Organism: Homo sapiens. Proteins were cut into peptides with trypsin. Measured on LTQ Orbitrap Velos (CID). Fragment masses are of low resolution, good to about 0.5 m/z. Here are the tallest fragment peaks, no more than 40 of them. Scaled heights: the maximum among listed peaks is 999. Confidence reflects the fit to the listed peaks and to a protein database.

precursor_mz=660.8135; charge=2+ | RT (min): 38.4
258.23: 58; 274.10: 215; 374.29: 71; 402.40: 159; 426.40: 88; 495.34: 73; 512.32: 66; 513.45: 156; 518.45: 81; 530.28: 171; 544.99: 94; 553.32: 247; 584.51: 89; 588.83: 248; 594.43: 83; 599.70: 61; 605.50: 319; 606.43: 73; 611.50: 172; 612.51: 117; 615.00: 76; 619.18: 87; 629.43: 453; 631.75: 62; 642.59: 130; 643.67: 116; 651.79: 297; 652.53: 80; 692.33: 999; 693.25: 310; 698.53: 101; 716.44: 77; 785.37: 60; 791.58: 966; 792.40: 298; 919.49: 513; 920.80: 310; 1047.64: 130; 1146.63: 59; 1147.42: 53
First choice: GSAWQVSSEDVR
How sure: firm, 99%
Molecular formula: C55H85N17O21 | Monoisotopic mass: 1319.6106 Da | Precursor mass error: +1.4 ppm | Backbone bonds with an ion: 9 of 11 | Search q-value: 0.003 | Source protein: Ribosomal biogenesis protein LAS1L (LAS1L, Q9Y4W2) | Species: Homo sapiens | Specificity: one end was not made by the enzyme
Peak annotations: [(274.10, "y2"), (518.45, "y4"), (605.50, "y5"), (692.33, "y6"), (791.58, "y7"), (919.49, "y8"), (553.32, "y9²⁺"), (588.83, "y10²⁺"), (402.40, "b4"), (530.28, "b5"), (629.43, "b6"), (716.44, "b7"), (1047.64, "b10"), (1146.63, "b11"), (512.32, "b5-H2O"), (513.45, "b5-NH3"), (611.50, "b6-H2O"), (698.53, "b7-H2O"), (785.37, "b8-H2O"), (374.29, "a4"), (651.79, "parent-H2O²⁺"), (606.43, "y5 13C"), (693.25, "y6 13C"), (792.40, "y7 13C")]